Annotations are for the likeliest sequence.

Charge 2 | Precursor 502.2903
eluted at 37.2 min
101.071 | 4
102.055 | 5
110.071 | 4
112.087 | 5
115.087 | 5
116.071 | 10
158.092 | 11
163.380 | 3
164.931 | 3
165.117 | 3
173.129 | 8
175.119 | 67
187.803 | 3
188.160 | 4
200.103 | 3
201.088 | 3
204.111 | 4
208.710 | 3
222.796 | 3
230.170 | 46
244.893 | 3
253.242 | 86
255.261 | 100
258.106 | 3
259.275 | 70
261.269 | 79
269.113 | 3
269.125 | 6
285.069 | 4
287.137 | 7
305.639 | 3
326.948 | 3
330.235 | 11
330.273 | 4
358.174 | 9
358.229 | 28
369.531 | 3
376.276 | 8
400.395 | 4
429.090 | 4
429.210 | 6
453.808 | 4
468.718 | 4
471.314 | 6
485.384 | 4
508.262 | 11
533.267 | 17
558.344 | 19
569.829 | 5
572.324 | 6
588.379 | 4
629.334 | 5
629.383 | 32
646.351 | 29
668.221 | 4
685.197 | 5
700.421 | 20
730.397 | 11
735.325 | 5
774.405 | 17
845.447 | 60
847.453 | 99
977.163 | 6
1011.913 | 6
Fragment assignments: y1 +R (175.119); y5 (533.267); y6 +I (646.351); b1 +(+229.16)-Q (358.229); b2 +I (471.314); b3 +S (558.344); b4 +A (629.383); b5 +A (700.421); y1-NH3 (158.092); y2-NH3 (287.137); y3-NH3 (358.174); y4-NH3 (429.210); y6-NH3 (629.334); a1 (330.235); imm Q (101.071); imm E (102.055); imm R-NH3 (112.087); whole tag (230.170)
Match: (+229.16)-QISAAER
Probability: 98%
Lower-ranked matches: none
Modified residues: a TMT 6/10/11-plex tag on the N-terminus | Precursor error: -0.1 ppm | Explained intensity: 32% | Protein: Leukotriene A(4) hydrolase (MGAL_10B066083, A0A8B6EJU1) | Residues the ladder does not order: none

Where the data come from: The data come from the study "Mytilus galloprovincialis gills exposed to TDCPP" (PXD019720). Source organism: Mytilus galloprovincialis. The sample: run type: fraction series; material: gills; mixed conditions: control, solvent control (acetone) and TDCPP 10 µg/L at 7 and 28 days; extract: high pH reversed-phase peptide fraction; fraction: fraction 2. The protein sample was treated with trypsin for digestion. Instrument | LTQ Orbitrap Elite.